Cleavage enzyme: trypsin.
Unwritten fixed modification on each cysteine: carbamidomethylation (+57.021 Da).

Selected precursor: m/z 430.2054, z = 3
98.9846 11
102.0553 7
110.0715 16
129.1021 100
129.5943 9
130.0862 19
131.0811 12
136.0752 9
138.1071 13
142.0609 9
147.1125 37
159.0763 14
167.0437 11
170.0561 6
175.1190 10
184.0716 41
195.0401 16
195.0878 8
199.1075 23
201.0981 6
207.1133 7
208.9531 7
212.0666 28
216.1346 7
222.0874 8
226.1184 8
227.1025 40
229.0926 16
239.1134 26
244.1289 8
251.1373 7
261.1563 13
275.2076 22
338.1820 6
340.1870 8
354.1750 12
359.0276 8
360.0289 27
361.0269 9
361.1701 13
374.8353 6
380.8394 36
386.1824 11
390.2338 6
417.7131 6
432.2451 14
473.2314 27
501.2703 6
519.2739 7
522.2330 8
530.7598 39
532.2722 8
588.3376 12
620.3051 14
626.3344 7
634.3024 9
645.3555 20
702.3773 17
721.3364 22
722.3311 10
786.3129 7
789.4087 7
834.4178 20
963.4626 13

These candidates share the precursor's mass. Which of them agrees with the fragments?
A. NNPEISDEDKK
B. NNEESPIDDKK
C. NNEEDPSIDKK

Answer: A, NNPEISDEDKK. Counting the matched b and y ions gives 13 for A, 6 for B and 6 for C.

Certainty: confident
Peak assignments: 147.1125 (y1), 275.2076 (y2), 138.1071 (y2++), 390.2338 (y3), 519.2739 (y4), 634.3024 (y5), 721.3364 (y6), 361.1701 (y6++), 834.4178 (y7), 417.7131 (y7++), 963.4626 (y8), 530.7598 (y9++), 354.1750 (y9+++), 229.0926 (b2), 129.1021 (y1-H2O), 130.0862 (y1-NH3), 129.5943 (y2-NH3++), 501.2703 (y4-H2O), 251.1373 (y4-H2O++), 473.2314 (y8-H2O++), 212.0666 (b2-NH3), 201.0981 (a2), 340.1870 (int PEI), 102.0553 (Imm-E)